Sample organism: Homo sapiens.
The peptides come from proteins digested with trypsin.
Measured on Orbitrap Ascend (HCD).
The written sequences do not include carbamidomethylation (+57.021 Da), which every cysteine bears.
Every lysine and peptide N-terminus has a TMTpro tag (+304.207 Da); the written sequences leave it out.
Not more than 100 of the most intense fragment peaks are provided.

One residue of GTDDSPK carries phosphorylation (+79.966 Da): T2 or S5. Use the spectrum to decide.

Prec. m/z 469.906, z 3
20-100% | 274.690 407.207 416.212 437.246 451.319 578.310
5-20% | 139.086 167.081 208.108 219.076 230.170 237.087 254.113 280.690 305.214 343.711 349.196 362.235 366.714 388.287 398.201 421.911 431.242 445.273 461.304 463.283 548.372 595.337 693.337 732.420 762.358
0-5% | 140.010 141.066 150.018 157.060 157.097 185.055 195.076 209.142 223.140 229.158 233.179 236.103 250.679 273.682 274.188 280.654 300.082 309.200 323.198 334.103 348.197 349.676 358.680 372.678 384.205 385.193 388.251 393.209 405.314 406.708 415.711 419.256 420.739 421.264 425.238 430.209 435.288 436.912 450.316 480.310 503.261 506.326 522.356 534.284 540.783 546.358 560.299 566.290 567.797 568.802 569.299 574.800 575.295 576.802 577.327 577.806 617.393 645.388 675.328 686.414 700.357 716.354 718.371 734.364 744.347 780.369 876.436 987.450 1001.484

The modification resides on S5; written in full, GTDDS[+79.9663]PK. Supporting ion data: b2 at 463.283, b3 at 578.310 and b4 at 693.337. Fit: S5, not T2.

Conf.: very strong
Assignments:
  274.690 y2²⁺
  305.214 cleaved tag
  309.200 y3-H3PO4²⁺
  349.676 y3-NH3²⁺
  362.235 b1
  366.714 y4-H3PO4²⁺
  435.288 a2
  437.246 prec-H3PO4³⁺
  445.273 b2-H2O
  451.319 y1
  463.283 b2
  548.372 y2
  560.299 b3-H2O
  578.310 b3
  617.393 y3-H3PO4
  675.328 b4-H2O
  693.337 b4
  732.420 y4-H3PO4
  762.358 b5-H3PO4